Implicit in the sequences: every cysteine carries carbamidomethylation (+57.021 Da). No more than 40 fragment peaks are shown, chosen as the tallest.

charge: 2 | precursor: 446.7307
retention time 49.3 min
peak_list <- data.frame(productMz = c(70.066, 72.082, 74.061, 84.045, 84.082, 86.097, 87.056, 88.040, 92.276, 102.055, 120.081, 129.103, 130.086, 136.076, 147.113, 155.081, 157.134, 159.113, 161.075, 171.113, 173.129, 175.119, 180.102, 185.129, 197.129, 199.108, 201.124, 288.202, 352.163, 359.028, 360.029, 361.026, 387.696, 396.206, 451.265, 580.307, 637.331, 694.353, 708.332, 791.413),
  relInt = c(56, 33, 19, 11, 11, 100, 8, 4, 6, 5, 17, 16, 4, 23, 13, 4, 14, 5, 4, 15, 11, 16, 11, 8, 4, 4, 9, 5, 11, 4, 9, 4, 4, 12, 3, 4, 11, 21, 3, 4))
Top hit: TPNEYIR (99%)
Modified residues: none
Monoisotopic mass: 891.4450 Da
Precursor mass error: +2.0 ppm
Explained intensity: 59%
Precursor neutral mass: 891.447 Da
Stretches of unproven order: none
Peak identities: 175.119 [y1] | 288.202 [y2] | 451.265 [y3] | 580.307 [y4] | 694.353 [y5] | 791.413 [y6] | 396.206 [y6 2+] | 199.108 [b2] | 387.696 [y6-NH3 2+] | 74.061 [a1] | 171.113 [a2] | 70.066 [Imm-P] | 84.045 [Imm-E-H2O] | 86.097 [Imm-L/I] | 87.056 [Imm-N] | 102.055 [Imm-E] | 136.076 [Imm-Y]

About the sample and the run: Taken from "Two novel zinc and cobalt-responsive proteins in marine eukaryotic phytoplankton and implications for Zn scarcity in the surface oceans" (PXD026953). Recorded for this sample: organism: Thalassiosira pseudonana; strain: CCMP1335; material: whole cells; treatment: zinc added (no cobalt); time: log phase; medium: EDTA-buffered trace metal seawater medium. Peptides were produced with trypsin as the protease. Mass spectrometer: Q Exactive.